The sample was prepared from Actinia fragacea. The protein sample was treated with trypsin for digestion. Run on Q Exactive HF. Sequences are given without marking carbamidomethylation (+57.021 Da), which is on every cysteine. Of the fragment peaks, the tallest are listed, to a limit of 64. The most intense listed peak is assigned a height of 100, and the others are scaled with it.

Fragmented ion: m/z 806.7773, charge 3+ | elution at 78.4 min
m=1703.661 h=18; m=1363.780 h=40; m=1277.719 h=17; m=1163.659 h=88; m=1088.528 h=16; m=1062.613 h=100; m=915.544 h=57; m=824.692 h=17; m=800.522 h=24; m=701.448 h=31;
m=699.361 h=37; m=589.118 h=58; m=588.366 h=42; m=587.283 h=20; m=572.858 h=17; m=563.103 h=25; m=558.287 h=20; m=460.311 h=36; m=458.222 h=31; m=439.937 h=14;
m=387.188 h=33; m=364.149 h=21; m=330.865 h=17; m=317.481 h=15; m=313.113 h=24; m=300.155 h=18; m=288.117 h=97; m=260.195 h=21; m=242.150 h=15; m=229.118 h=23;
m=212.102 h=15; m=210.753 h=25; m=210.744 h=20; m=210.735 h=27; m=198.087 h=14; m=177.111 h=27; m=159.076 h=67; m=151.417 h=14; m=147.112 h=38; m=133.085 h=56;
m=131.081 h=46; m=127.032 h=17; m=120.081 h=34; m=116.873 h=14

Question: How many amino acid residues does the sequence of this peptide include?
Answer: Residues: 24.

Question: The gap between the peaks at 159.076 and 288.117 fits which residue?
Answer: The gap amounts to 129.041; the matching residue is glutamate (E) at residue mass 129.043.

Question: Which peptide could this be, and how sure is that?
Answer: SAEVAGAIIDGASLTFDVLQTVLK
Probability correct: 0.99

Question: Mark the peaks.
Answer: 120.08 (imm. F), 131.08 (a2), 147.11 (y1), 159.08 (b2), 229.12 (int(EV)), 242.15 (int(LQ)), 260.20 (y2), 288.12 (b3), 300.16 (int(AEV)), 364.15 (int(TFD)), 387.19 (b4), 458.22 (b5), 460.31 (y4), 588.37 (y5), 699.36 (b8), 701.45 (y6), 800.52 (y7), 915.54 (y8), 1062.61 (y9), 1163.66 (y10), 1363.78 (y12)

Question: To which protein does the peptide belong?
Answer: DELTA-actitoxin-Afr1c (A0A515MEN7), residues 1 to 24.

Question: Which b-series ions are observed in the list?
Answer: b2, b3, b4, b5 and b8.

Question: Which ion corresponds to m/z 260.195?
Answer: m/z 260.195: y2, the last 2 residues (LK), charge 1+.

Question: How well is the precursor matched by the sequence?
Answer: Theoretical m/z = 806.7757, thus error = +1.9 ppm.